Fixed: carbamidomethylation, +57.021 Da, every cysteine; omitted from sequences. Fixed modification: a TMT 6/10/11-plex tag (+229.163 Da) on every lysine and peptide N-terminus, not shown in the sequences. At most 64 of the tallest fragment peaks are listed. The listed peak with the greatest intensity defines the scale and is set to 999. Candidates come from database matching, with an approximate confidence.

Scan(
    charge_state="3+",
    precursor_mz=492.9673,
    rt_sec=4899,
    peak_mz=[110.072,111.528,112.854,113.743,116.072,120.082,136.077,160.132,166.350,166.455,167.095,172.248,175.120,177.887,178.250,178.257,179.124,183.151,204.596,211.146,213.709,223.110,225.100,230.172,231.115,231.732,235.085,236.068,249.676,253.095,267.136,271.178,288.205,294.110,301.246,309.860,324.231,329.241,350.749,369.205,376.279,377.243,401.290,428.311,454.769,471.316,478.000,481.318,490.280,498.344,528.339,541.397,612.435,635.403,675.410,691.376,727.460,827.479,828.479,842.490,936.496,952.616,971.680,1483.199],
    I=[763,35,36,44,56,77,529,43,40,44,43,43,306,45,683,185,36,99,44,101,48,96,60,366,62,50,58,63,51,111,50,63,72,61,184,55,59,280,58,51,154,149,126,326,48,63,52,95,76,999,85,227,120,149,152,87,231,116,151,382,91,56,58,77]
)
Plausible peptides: {"VVIADDHPLLR": "99%"}
Modified residues: only the fixed ones; Intensity explained: 58%; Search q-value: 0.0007; Protein match: Stage 0 sporulation protein A homolog (Dhaf_2789, B8FX94); Residues: 4-14; Precursor neutral mass: 1475.880 Da; Residues the ladder does not order: none
Fragment matches:
498.344 → y4
110.072 → imm H
842.490 → b6
230.172 → cleaved tag
428.311 → b2
175.120 → y1
329.241 → b1
727.460 → b5
541.397 → b3
301.246 → a1
635.403 → y5
401.290 → y3
612.435 → b4
253.095 → internal DH
211.146 → internal PL
183.151 → internal PL-CO
481.318 → y4-NH3
936.496 → y8
490.280 → b7 2+
288.205 → y2
271.178 → y2-NH3
225.100 → internal DH-CO
324.231 → internal PLL
249.676 → y4 2+

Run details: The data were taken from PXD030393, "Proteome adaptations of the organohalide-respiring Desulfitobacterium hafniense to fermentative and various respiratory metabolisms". organism=Desulfitobacterium hafniense DCB-2. Experimental condition: strain: DCB-2; material: cells; extract: OFF-Gel peptide fraction; fraction: 03. Digest: trypsin. The measurements used Orbitrap Fusion Lumos as the mass spectrometer and HCD for fragmentation.